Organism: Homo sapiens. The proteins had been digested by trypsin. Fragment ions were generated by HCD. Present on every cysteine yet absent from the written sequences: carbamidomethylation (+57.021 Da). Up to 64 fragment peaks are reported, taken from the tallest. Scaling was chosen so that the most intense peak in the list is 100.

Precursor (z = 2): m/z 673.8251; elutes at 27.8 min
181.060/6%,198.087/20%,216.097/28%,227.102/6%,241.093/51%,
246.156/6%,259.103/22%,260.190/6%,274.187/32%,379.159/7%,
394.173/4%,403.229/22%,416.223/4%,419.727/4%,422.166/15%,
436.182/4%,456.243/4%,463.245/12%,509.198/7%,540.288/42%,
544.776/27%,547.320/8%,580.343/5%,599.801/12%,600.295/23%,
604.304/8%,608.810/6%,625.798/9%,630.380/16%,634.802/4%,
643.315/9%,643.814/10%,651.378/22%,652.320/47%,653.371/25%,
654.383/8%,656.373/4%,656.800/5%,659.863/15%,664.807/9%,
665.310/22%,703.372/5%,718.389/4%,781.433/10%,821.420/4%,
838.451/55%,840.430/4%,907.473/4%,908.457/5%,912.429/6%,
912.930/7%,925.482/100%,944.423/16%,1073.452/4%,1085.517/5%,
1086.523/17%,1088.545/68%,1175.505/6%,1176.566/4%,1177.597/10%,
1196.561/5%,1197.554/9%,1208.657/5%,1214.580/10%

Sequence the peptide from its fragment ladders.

Charge 2+ and m/z 673.8251 put the neutral mass of the precursor at 1345.636 Da.

y series, C-terminal residue first, counted from water plus a proton (19.018):
y2 274.187: +255.169 = a gap that could be R + V
y3 403.229: +129.042 = E
y4 540.288: +137.059 = H
y5 653.371: +113.083 = L/I
y6 781.433: +128.062 = Q
y7 838.451: +57.018 = G
y8 925.482: +87.031 = S
y9 1088.545: +163.063 = Y
Going from the last y ion to the whole peptide (MH+): 258.10 = a mass that would fit E + E

b series (read from the N-terminus; start 1.007, a proton):
b2 259.103: +258.096 = a mass that would fit E + E
b3 422.166: +163.063 = Y
b4 509.198: +87.032 = S
b? 944.423: +435.225 = residues not identified by this step
Spacing between the final b ion and MH+ minus water: 384.21 = residues not identified by this step

These singly charged ions give only part of the sequence: (258.096 Da)YSGQLHE(255.169 Da). I and L are not distinguished.

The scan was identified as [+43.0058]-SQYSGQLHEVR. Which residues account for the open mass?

258.096 = [+43.0058]-SQ (calculated 258.096)
255.169 = VR (calculated 255.170)
Whole peptide: calculated 1345.637 Da, measured 1345.636.

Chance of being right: 99%
What each peak is: [(241.09, "b_2-H2O"), (259.10, "b_2"), (274.19, "y_2"), (379.16, "QYS internal"), (394.17, "a_3"), (403.23, "y_3"), (419.73, "y_7++"), (422.17, "b_3"), (436.18, "QYSG internal"), (463.25, "y_8++"), (509.20, "b_4"), (540.29, "y_4"), (544.78, "y_9++"), (599.80, "y_10-H2O++"), (600.30, "y_10-NH3++"), (608.81, "y_10++"), (653.37, "y_5"), (665.31, "precursor-NH3++"), (781.43, "y_6"), (821.42, "y_7-NH3"), (838.45, "y_7"), (907.47, "y_8-H2O"), (908.46, "y_8-NH3"), (925.48, "y_8"), (944.42, "b_8"), (1088.55, "y_9")]